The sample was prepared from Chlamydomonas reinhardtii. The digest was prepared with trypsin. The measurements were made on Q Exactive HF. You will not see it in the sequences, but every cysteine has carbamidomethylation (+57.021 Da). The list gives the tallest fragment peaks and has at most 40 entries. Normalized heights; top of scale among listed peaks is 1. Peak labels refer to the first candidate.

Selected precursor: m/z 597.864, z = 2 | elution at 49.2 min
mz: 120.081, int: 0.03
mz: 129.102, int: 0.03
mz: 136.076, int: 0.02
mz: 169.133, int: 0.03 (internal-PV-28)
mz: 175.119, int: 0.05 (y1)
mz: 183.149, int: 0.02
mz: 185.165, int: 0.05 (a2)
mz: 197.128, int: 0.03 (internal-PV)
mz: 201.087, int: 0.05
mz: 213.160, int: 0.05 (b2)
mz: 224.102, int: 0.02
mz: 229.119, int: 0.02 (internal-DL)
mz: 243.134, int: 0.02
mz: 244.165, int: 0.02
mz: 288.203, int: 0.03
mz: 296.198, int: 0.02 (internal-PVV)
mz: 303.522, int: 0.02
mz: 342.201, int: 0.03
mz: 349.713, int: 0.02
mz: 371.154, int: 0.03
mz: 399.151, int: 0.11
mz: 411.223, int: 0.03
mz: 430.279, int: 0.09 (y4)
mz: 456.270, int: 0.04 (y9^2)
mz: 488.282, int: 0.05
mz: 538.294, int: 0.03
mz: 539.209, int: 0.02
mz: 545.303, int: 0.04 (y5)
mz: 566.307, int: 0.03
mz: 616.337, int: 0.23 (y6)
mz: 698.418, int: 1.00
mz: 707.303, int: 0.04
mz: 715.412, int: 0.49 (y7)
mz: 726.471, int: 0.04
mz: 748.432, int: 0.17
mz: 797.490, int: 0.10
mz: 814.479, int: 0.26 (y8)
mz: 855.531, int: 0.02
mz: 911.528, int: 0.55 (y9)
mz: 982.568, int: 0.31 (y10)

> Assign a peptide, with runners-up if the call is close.
LVAPVVADLAAR (confidence 0.99)

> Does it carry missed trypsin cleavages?
None were missed.

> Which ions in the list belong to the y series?
y1, y4, y5, y6, y7, y8, y9 and y10.

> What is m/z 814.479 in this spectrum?
The ion y8 accounts for m/z 814.479: the last 8 residues (VVADLAAR), charge 1+.

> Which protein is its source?
Thioredoxin domain-containing protein (CHLRE_10g426400v5, A0A2K3D9J2), residues 176 to 187.